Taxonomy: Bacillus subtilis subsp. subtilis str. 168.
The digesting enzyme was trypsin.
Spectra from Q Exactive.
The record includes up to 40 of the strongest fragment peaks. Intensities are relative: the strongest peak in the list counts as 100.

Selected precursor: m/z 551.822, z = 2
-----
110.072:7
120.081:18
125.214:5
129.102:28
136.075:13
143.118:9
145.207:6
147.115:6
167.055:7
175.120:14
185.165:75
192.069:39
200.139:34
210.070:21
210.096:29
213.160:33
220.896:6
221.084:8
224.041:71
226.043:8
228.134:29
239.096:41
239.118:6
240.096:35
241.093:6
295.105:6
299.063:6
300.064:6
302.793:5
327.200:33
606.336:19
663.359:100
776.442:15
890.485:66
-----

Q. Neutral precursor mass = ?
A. 1101.629 Da, where the mass equals 2 times (m/z − 1.00728).

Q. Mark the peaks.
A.
663.36	y7
185.17	a2
890.49	y9
200.14	int. LN-CO
327.20	b3
213.16	b2
228.13	int. LN
606.34	y6
120.08	Imm-F
776.44	y8
175.12	y1

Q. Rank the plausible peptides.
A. VLNLGGGFGIR
Probability: 99%
Other contenders: -

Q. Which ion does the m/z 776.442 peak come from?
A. Ion: y8. m/z: 776.442. Corresponds to the last 8 residues (LGGGFGIR), charge 1+.